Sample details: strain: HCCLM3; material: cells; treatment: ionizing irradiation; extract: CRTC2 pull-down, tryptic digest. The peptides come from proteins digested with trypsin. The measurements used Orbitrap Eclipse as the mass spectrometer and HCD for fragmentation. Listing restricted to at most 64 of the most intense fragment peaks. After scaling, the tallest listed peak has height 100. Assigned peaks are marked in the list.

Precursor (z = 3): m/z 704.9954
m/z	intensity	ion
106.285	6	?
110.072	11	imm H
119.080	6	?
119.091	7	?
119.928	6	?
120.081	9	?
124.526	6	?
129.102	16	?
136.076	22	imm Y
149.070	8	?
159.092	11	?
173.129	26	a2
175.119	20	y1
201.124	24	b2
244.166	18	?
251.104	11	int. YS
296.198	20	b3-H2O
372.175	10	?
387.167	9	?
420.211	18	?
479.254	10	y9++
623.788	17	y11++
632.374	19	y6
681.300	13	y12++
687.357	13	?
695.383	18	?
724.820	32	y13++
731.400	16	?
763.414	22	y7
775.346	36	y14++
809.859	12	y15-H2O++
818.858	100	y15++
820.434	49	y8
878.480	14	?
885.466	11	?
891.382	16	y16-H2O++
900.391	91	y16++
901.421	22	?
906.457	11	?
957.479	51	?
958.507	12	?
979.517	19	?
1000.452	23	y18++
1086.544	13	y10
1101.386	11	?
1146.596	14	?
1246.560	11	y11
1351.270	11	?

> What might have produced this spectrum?
* LSIYSTSDC(cam)EHGMASVISR [very high, 99%]

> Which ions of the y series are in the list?
y1, y6, y7, y8, y9, y10, y11, y12, y13, y14, y15, y16 and y18.

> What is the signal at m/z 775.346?
m/z 775.346, ion y14++, the last 14 residues (TSDCEHGMASVISR), charge 2+.